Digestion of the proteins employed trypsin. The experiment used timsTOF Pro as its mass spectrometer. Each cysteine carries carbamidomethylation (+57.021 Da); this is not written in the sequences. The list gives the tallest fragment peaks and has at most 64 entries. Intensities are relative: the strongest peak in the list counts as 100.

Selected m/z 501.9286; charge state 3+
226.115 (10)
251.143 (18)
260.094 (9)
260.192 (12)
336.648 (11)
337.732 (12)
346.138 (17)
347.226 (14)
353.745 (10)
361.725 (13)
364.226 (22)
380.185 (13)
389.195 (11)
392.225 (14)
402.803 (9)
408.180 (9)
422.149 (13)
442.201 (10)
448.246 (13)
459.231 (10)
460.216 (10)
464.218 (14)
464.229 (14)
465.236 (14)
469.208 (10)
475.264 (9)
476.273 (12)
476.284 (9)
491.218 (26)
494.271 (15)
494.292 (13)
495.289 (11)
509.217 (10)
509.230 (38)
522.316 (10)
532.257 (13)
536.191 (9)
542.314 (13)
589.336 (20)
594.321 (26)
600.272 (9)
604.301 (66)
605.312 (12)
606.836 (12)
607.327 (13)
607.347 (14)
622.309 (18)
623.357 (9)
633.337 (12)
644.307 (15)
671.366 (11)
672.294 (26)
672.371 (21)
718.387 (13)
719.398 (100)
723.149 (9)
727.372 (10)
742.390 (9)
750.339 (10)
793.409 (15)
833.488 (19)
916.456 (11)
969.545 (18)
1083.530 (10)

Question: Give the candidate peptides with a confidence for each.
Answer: YEEIHLPQFSLK [confident, 99%]

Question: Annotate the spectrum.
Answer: y2 at 260.192, b5^2 at 336.648, y3 at 347.226, int. EIH at 380.185, b3 at 422.149, int. PQFS at 460.216, y8-H2O^2 at 476.273, y4-H2O at 476.284, y4 at 494.292, int. EEIH at 509.230, y5-NH3 at 605.312, b5 at 672.294, y6 at 719.398, y8 at 969.545

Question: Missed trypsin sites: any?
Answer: Missed cleavages: none.

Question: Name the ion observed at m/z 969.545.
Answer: The ion at m/z 969.545 is y8, corresponding to the last 8 residues (HLPQFSLK), charge 1+.

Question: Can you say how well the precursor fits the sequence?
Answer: Calculation gives m/z 501.9329, hence an error of -8.6 ppm.

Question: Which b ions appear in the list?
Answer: b3 and b5.